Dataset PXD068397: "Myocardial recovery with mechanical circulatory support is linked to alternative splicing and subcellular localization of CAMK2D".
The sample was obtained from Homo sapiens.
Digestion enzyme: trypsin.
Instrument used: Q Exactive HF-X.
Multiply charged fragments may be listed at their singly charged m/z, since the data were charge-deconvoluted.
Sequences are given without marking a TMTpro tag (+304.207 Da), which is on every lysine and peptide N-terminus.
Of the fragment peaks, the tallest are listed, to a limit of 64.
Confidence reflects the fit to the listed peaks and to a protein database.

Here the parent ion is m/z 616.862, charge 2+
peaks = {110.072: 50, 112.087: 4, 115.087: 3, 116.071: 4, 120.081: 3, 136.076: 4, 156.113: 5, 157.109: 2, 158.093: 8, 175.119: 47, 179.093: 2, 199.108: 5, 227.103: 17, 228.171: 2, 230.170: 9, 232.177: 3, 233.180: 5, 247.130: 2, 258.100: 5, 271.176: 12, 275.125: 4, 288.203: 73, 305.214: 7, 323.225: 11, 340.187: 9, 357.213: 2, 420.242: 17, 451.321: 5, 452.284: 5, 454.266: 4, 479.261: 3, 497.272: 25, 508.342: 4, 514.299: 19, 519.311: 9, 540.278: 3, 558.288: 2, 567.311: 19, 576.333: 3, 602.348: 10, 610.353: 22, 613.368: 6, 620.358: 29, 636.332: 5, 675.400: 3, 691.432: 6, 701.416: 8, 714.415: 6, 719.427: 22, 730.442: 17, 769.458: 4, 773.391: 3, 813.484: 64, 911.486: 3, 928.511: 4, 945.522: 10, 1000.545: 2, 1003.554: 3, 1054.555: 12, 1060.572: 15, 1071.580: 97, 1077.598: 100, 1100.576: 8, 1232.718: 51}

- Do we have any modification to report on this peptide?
  The answer is no.

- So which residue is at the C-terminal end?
  That is arginine (R).

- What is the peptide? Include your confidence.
  DVTVPELR
Conf.: confident

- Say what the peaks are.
  112.087 R-17 immonium, 157.109 y1-18, 158.093 y1-17, 175.119 y1, 271.176 y2-17, 288.203 y2, 305.214 cleaved tag, 340.187 int PEL, 420.242 b1, 497.272 y4-17, 514.299 y4, 519.311 b2, 602.348 b3-18, 613.368 y5, 620.358 b3, 691.432 a4, 701.416 b4-18, 714.415 y6, 719.427 b4, 813.484 y7, 945.522 b6, 1232.718 precursor

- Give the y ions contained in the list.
  y1, y2, y4, y5, y6 and y7.

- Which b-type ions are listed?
  b1, b2, b3, b4 and b6.

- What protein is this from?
  NADPH:adrenodoxin oxidoreductase, mitochondrial (FDXR, P22570), residues 116 to 123.